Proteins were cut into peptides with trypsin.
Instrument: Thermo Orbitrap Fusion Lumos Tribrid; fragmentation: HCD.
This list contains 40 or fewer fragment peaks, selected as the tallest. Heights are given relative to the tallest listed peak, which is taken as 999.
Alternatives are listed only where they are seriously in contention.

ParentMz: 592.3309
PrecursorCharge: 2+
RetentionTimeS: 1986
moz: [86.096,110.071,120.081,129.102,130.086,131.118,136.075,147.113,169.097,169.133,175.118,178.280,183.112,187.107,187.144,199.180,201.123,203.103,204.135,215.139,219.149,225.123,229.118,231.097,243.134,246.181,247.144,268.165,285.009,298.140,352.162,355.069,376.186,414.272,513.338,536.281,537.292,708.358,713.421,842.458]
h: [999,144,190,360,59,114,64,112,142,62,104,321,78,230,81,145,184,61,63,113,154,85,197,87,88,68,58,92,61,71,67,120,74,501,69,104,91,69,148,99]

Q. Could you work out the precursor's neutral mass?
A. Computed: 1182.647 Da. Method: (m/z − 1.00728) × 2.

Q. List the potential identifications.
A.
* LDIEAEVPAVK: 99%

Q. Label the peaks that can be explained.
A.
86.10 imm(L/I)
414.27 y4
129.10 y1-18
229.12 b2
201.12 a2
713.42 y7
169.10 PA internal
215.14 IE-28 internal
147.11 y1
842.46 y8
268.17 VPA internal
243.13 IE internal
225.12 IE-18 internal
513.34 y5
246.18 y2
130.09 y1-17

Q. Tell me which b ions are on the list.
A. b2.

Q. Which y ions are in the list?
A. y1, y2, y4, y5, y7 and y8.

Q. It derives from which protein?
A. T-complex protein 1 subunit theta (CCT8, P50990), residues 480 to 490.

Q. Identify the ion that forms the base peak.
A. m/z 86.096 is due to imm(L/I), that is, the immonium ion of leucine or isoleucine.